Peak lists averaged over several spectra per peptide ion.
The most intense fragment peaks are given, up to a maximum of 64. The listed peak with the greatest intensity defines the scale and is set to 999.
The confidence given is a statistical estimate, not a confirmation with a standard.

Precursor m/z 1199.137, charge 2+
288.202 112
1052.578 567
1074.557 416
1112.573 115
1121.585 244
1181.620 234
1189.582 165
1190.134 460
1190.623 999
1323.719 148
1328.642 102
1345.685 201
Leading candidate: RVNGGLLVQDRDLGMVGAEELR - 60%
Ions assigned: 288.202 y(2), 1052.578 b(10), 1074.557 y(10), 1112.573 y(21)-NH3++, 1189.582 y(11), 1190.134 p-H2O++, 1190.623 p-NH3++, 1323.719 b(12), 1345.685 y(12)

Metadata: The specimen is from Escherichia coli. How were the ions fragmented? By HCD.